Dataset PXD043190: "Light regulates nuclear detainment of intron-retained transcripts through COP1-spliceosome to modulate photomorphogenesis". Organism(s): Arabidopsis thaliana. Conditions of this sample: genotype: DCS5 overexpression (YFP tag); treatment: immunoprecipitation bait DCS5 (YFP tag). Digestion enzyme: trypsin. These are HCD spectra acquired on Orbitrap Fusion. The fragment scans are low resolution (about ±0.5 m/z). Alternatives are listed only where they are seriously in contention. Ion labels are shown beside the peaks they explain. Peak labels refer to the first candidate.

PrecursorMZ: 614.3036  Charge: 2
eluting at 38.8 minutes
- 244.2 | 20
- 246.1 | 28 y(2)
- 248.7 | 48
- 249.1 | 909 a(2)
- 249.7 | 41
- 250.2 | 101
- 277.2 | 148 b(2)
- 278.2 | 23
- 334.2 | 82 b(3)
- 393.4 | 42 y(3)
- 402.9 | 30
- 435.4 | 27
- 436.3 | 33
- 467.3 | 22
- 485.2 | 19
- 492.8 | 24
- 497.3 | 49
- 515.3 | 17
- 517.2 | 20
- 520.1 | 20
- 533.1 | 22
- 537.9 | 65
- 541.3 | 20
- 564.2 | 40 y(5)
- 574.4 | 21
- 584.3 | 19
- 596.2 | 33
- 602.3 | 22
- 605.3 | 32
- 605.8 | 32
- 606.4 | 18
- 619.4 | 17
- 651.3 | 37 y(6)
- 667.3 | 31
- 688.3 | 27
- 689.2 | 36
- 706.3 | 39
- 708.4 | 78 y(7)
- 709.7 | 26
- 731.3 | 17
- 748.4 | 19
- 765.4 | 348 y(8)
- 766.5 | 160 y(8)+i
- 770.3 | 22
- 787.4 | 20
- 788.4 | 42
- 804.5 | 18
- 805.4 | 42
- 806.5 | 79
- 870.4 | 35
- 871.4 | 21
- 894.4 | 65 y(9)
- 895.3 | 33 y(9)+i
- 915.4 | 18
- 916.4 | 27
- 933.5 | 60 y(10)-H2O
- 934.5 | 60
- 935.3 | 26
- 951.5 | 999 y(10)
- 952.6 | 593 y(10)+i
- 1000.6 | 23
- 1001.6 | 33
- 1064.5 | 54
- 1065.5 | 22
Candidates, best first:
- YIGEGGSGNFVK: 99%
PTMs: none; Chemical formula: C55H82N14O18; Mass error: -0.4 ppm; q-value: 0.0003; Measured neutral mass: 1226.593 Da; Specificity: one end was not made by the enzyme